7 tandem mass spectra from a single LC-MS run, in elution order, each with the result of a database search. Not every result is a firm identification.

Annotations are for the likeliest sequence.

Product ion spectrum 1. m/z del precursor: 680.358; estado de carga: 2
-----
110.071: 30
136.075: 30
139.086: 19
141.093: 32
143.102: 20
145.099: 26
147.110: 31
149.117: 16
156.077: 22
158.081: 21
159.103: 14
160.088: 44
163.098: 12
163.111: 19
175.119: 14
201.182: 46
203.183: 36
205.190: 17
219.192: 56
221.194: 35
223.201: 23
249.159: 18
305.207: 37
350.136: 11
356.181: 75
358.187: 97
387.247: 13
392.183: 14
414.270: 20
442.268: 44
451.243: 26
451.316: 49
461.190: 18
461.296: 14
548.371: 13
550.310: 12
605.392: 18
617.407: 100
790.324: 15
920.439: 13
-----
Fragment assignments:
| m/z | ion |
|---|---|
| 451.316 | y1 |
| 548.371 | y2 |
| 605.392 | y3 |
| 392.183 | b3 |
| 249.159 | a2 |
| 136.075 | immonium Y |
Plausible peptides: {"LYDAYEGPK[iTRAQ8plex]": "60%"}
Observed mass: 1358.701 Da

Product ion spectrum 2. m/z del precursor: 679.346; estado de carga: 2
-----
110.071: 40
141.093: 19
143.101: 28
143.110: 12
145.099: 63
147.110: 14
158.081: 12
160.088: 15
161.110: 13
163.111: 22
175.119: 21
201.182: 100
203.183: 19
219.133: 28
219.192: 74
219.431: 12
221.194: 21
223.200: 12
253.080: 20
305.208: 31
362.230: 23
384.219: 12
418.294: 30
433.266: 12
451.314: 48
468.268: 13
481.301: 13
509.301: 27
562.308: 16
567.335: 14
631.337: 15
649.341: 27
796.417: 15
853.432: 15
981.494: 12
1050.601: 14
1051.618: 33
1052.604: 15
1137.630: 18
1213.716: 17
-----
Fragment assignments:
| m/z | ion |
|---|---|
| 219.133 | y2 |
| 362.230 | b1 |
| 433.266 | b2 |
| 562.308 | b3 |
| 649.341 | b4 |
| 796.417 | b5 |
| 853.432 | b6 |
| 981.494 | b7 |
| 631.337 | b4-H2O |
Plausible peptides: {"[iTRAQ8plex]-GAESFGQSATV": "99%"}
PTMs: an iTRAQ 8-plex tag on the N-terminus
Chemical formula: C51[13C]7H92N15[15N]O21
Intensity explained: 17%
Cleavages seen: 8 of 10
Observed mass: 1356.677 Da

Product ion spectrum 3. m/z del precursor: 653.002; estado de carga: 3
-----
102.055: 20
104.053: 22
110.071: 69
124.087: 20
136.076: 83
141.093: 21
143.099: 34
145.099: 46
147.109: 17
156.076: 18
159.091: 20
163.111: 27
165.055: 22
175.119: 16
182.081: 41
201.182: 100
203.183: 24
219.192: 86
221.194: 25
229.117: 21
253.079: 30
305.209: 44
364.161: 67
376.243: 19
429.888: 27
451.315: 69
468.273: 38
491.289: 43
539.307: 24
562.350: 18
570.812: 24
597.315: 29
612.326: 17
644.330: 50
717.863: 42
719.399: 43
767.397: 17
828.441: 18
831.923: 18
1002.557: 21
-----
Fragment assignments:
| m/z | ion |
|---|---|
| 182.081 | y1 |
| 570.812 | b4 2+ |
| 644.330 | b5 2+ |
| 717.863 | b6 2+ |
| 767.397 | b7 2+ |
| 831.923 | b8 2+ |
| 102.055 | immonium E |
| 104.053 | immonium M |
| 136.076 | immonium Y |
| 305.209 | tag ion |
Plausible peptides: {"[iTRAQ8plex]-K[iTRAQ8plex]EC[Carbamidomethyl]NM[Oxidation]FVELY": "99%"}
PTMs: an iTRAQ 8-plex tag on the N-terminus, an iTRAQ 8-plex tag on K1, carbamidomethylation on C3 and oxidation on M5
Chemical formula: C73[13C]14H137N19[15N]2O25S2
Intensity explained: 26%
Cleavages seen: 6 of 9
Observed mass: 1955.984 Da

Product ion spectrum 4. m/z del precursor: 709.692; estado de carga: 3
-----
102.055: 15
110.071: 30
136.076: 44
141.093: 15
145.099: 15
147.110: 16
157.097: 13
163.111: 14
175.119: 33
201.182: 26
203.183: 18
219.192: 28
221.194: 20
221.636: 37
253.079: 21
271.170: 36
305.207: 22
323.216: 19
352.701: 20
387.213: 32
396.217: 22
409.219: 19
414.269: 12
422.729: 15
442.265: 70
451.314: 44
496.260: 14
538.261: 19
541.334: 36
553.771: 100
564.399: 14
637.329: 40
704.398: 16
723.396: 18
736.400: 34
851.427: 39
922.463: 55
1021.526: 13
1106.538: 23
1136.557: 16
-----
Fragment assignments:
| m/z | ion |
|---|---|
| 175.119 | y1 |
| 409.219 | y3 |
| 538.261 | y4 |
| 637.329 | y5 |
| 736.400 | y6 |
| 851.427 | y7 |
| 922.463 | y8 |
| 1021.526 | y9 |
| 1136.557 | y10 |
| 442.265 | b1 |
| 221.636 | b1 2+ |
| 541.334 | b2 |
| 271.170 | b2 2+ |
| 704.398 | b3 |
| 352.701 | b3 2+ |
| 396.217 | b4 2+ |
| 496.260 | b6 2+ |
| 1106.538 | b7 |
| 553.771 | b7 2+ |
| 387.213 | b4-H2O 2+ |
| 422.729 | b5-H2O 2+ |
| 414.269 | a1 |
| 102.055 | immonium E |
| 110.071 | immonium H |
| 136.076 | immonium Y |
Plausible peptides: {"[iTRAQ8plex]-HVYSAEDVADVVEYAR": "99%"}
PTMs: an iTRAQ 8-plex tag on the N-terminus
Chemical formula: C87[13C]7H143N24[15N]O31
Intensity explained: 72%
Cleavages seen: 13 of 15
Observed mass: 2126.054 Da

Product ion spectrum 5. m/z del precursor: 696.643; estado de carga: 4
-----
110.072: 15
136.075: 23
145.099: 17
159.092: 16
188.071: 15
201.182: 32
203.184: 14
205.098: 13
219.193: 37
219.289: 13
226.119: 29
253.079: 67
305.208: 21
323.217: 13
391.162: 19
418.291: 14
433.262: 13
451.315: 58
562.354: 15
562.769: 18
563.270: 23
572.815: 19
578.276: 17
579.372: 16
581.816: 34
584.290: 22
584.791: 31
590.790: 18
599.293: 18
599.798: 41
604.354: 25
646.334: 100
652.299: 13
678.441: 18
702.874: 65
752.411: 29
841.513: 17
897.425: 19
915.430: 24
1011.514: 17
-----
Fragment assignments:
| m/z | ion |
|---|---|
| 451.315 | y1 |
| 579.372 | y2 |
| 678.441 | y3 |
| 841.513 | y4 |
| 581.816 | b7 2+ |
| 646.334 | b8 2+ |
| 702.874 | b9 2+ |
| 752.411 | b10 2+ |
| 562.354 | y2-NH3 |
| 572.815 | b7-H2O 2+ |
| 136.075 | immonium Y |
Plausible peptides: {"[iTRAQ8plex]-RLQAMEEEIVVNPQYVQK[iTRAQ8plex] selected as M+1": "85%"}
PTMs: an iTRAQ 8-plex tag on the N-terminus and an iTRAQ 8-plex tag on K18
Chemical formula: C109[13C]14H204N32[15N]2O36S
Intensity explained: 38%
Cleavages seen: 8 of 17
From protein: COP9 signalosome complex subunit 3 (C7M84_020335, A0A423SCF5)
Residues: 391-408
Observed mass: 2782.543 Da (M+1 peak)

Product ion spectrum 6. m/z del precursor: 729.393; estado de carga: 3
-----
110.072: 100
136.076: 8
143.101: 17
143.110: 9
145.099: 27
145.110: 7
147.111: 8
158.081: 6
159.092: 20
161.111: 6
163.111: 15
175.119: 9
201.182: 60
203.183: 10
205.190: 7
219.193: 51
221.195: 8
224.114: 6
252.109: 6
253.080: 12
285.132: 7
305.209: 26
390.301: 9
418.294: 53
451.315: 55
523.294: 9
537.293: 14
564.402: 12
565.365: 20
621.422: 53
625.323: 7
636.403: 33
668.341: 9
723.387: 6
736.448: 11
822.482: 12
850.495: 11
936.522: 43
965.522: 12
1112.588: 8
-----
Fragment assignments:
| m/z | ion |
|---|---|
| 451.315 | y1 |
| 564.402 | y2 |
| 621.422 | y3 |
| 736.448 | y4 |
| 850.495 | y5 |
| 965.522 | y6 |
| 1112.588 | y7 |
| 625.323 | y8 2+ |
| 418.294 | b1 |
| 565.365 | b2 |
| 636.403 | b3 |
| 822.482 | b4 |
| 936.522 | b5 |
| 537.293 | b6 2+ |
| 668.341 | b8 2+ |
| 390.301 | a1 |
| 723.387 | p-NH3 3+ |
| 224.114 | internal NH-CO |
| 252.109 | internal NH |
| 285.132 | internal HF |
| 110.072 | immonium H |
| 159.092 | immonium W |
| 305.209 | tag ion |
Plausible peptides: {"[iTRAQ8plex]-IFAWNHFDNN[Deamidated]GIK[iTRAQ8plex] selected as M+1": "90%"}
PTMs: an iTRAQ 8-plex tag on the N-terminus, deamidation on N10 and an iTRAQ 8-plex tag on K13
Chemical formula: C88[13C]14H149N25[15N]2O26
Intensity explained: 67%
Cleavages seen: 12 of 12
From protein: Hemocyanin (A0A088MK65)
Residues: 497-509
Observed mass: 2185.157 Da (M+1 peak)

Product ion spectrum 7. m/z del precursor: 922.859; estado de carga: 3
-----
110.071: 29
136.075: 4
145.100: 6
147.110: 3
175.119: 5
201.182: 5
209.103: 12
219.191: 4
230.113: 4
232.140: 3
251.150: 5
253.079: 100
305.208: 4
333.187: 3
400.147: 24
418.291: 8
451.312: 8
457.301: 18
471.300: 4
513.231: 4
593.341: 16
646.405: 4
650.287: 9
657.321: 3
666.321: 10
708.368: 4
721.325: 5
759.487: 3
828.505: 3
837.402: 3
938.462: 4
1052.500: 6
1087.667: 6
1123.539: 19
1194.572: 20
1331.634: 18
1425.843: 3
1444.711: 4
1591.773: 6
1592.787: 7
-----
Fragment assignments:
| m/z | ion |
|---|---|
| 451.312 | y1 |
| 646.405 | b3 |
| 759.487 | b4 |
| 1087.667 | b7 |
| 828.505 | b5-H2O |
Plausible peptides: {"[iTRAQ8plex]-DLILSLQVLAPQDATGLM[Oxidation]DK[iTRAQ8plex] selected as M+1": "55%", "[iTRAQ8plex]-DLILSLQVLAP[Oxidation]QDATGLMDK[iTRAQ8plex] selected as M+1": "5%"}
Observed mass: 2765.555 Da (M+1 peak)

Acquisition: Biological source: Penaeus vannamei. The sample: material: hepatopancreas; treatment: white spot syndrome virus infection; time: 12 h post infection. The protease here was trypsin. The mass spectrometer used for acquisition was Q Exactive HF.